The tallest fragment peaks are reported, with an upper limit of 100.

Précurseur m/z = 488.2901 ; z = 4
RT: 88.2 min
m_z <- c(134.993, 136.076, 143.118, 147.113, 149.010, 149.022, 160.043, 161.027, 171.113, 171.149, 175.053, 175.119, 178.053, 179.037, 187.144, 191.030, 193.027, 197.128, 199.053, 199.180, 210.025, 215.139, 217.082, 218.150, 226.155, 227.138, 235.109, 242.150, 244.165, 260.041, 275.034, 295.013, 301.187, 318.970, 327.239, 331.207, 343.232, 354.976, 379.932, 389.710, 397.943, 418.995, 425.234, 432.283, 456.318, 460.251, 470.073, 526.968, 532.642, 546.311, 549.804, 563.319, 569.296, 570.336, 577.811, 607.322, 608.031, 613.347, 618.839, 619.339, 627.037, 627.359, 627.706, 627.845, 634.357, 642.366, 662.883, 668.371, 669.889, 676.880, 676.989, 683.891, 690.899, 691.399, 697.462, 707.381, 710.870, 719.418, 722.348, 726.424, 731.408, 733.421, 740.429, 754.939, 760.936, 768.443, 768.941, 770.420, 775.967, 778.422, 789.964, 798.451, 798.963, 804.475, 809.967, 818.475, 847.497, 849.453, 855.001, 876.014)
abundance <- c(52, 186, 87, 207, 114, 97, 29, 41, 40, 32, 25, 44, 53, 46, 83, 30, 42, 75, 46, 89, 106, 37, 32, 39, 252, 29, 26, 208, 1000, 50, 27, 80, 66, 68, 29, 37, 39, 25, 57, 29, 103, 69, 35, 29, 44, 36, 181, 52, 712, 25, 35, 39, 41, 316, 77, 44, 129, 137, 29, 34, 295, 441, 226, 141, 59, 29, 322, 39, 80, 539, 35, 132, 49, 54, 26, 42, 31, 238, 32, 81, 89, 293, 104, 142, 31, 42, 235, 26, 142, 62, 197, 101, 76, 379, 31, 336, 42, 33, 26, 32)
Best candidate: AGLLPNHRPRLPEGVVPK (0.99)
Modifications: none
Elemental formula: C88H148N28O22
Calculated mass: 1949.1323 Da
Mass error: -0.5 ppm
Bonds covered: 7 of 17
Taxon: Homo sapiens
Order taken from the database: P5-V15
Peak assignments: y1 (147.113), y2 (244.165), y3 (343.232), y14^3+ (532.642), y15^2+ (855.001), y15^3+ (570.336), y16^3+ (608.031), y17^3+ (627.037), b3 (242.150), y2-H2O (226.155), y2-NH3 (227.138)
Probable co-eluting peptide: VVKDLSSEELAAFQKER (4+), giving y1 (175.119), b3 (327.239), y5 (707.381), y6 (778.422), y7 (849.453)

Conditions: The study covers Homo sapiens and Mus musculus. Proteolysis was carried out with trypsin. Data were collected on Q Exactive.